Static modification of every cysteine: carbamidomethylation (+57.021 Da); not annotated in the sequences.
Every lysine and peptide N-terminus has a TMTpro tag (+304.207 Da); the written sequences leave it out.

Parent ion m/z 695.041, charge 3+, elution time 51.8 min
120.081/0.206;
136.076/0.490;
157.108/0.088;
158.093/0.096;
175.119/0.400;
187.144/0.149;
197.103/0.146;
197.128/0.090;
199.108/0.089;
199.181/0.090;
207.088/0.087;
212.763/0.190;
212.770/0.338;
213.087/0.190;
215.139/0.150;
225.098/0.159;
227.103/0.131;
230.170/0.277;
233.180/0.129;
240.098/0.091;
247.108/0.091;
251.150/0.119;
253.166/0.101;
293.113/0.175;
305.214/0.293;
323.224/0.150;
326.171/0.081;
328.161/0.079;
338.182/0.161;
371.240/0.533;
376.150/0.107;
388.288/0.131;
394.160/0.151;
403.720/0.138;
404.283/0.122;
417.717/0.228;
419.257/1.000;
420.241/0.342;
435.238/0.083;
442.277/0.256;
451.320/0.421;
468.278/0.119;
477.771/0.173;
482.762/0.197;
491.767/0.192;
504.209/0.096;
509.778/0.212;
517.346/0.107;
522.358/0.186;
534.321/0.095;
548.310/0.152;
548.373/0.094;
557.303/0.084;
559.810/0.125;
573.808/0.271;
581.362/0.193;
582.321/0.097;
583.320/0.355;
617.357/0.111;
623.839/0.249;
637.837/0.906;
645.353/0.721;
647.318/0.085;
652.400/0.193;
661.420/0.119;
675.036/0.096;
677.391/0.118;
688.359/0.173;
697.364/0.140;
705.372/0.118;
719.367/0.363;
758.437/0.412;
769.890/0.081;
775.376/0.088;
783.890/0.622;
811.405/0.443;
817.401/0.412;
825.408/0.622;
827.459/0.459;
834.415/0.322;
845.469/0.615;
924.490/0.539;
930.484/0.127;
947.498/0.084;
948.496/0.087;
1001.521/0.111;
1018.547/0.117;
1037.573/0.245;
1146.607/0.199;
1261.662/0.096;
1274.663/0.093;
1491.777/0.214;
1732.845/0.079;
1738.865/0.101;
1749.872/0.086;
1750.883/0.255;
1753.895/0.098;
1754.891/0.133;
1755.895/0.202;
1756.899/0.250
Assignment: NPEISHLLNNPDIM(+15.99)R
ID confidence: good
Modifications: oxidation on M14
Backbone bonds with an ion: 9 of 14
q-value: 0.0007
Assignments: 157.11 y1-H2O, 158.09 y1-NH3, 175.12 y1, 305.21 whole tag, 326.17 int. PDI, 338.18 int. ISH, 371.24 y3-CH4SO, 419.26 b1, 435.24 y3, 482.76 b6-H2O^2+, 491.77 b6^2+, 548.31 b7^2+, 583.32 y5-CH4SO, 617.36 a3, 645.35 b3, 647.32 y5, 697.36 y6-CH4SO, 758.44 b4, 811.41 y7-CH4SO, 827.46 b5-H2O, 845.47 b5, 924.49 y8-CH4SO, 1037.57 y9-CH4SO, 1261.66 y11-CH4SO

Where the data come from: Origin (species): Rattus norvegicus. Experimental condition: material: whole brain. Proteins were proteolysed with trypsin. Fragmentation by HCD; spectra measured on Orbitrap Fusion.